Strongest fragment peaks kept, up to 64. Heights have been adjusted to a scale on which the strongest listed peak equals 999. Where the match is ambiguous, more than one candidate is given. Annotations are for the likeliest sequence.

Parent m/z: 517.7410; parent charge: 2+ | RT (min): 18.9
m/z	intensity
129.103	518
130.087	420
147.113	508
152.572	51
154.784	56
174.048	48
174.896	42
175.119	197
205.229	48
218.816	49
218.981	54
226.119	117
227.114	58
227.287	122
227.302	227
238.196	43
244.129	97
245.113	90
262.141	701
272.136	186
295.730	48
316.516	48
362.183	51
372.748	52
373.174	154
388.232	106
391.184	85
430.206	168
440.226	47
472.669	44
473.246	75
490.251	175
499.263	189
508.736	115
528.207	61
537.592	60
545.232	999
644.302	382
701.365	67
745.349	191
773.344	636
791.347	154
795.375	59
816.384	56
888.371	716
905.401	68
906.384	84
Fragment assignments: [(147.113, "y(1)"), (262.141, "y(2)"), (391.184, "y(3)"), (490.251, "y(4)"), (791.347, "y(7)"), (430.206, "b(4)"), (545.232, "b(5)"), (644.302, "b(6)"), (773.344, "b(7)"), (888.371, "b(8)"), (129.103, "y(1)-H2O"), (130.087, "y(1)-NH3"), (244.129, "y(2)-H2O"), (245.113, "y(2)-NH3"), (373.174, "y(3)-H2O"), (227.114, "b(2)-NH3"), (528.207, "b(5)-NH3"), (745.349, "a(7)"), (508.736, "precursor-H2O^2")]
ID: SRADDVEDK
Reliability: 99%
Mods: none; Formula: C40H67N13O19; Calculated mass: 1033.4676 Da; Mass error: -0.2 ppm; Bond coverage: 6 of 8; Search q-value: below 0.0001; Neutral mass: 1033.467 Da

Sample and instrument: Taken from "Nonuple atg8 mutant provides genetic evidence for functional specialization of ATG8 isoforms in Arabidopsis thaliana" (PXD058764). Sample from Arabidopsis thaliana. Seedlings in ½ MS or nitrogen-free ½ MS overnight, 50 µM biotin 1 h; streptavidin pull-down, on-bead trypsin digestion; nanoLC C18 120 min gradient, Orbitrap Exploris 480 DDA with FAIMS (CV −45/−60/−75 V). Conditions of this sample: strain: Col-0; material: seedlings, 7-day-old; extract: streptavidin pull-down of biotinylated proteins, on-bead trypsin digest. Proteolytic enzyme: trypsin. The peptide ions were fragmented by HCD; the mass spectrometer was Orbitrap Exploris 480.